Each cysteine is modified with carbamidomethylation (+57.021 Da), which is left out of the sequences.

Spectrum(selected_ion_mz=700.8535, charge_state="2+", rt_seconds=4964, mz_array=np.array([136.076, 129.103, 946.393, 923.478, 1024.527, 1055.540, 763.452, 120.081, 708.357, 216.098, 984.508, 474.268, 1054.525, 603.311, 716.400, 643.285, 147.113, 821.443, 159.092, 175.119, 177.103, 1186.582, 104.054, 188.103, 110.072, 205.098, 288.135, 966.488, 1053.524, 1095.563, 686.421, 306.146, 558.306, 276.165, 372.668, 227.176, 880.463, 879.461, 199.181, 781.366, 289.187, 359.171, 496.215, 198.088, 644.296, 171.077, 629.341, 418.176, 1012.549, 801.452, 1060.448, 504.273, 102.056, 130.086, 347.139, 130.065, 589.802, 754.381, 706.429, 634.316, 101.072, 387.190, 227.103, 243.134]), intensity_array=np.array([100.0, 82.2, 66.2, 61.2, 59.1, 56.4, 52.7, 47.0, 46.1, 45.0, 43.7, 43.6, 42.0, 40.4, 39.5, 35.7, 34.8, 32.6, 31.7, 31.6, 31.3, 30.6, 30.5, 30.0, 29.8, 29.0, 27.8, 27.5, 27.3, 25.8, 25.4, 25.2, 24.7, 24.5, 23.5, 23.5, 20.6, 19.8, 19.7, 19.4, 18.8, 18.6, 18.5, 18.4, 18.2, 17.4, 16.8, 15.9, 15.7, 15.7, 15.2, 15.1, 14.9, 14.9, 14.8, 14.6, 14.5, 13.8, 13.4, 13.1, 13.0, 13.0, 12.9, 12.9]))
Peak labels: [(120.081, "immonium F"), (175.119, "y1"), (177.103, "a2"), (205.098, "b2"), (276.165, "y2"), (288.135, "b3-H2O"), (306.146, "b3"), (359.171, "b4-H2O"), (589.802, "y11-H2O²⁺"), (706.429, "y6"), (763.452, "y7"), (923.478, "y8"), (1024.527, "y9"), (1095.563, "y10")]
Interpretation: GFTATCGGFLITR - 99%
Calculated mass: 1399.6918 Da | Intensity explained: 25% | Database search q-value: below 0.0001 | Protein: Mast cell protease 4 (Mcpt4, P21812) | Protein positions: 45-57 | Protein's organism: Mus musculus | Precursor neutral mass: 1399.692 Da | Stretches of unproven order: G1-F2, G8-I11
Looks chimeric with: NTMAYIGFVEEK (2+), giving y1 147.113, b2 216.098, b3 347.139, b4 418.176, y6 708.357, y7 821.443, y8 984.508, y9 1055.540, y10 1186.582

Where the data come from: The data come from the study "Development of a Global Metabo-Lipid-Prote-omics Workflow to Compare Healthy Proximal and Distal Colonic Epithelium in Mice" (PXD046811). The sample derives from Mus musculus. The sample: genotype: wild type; health: healthy. The peptides result from digestion with trypsin. Spectra from Q Exactive HF-X, fragmentation method HCD.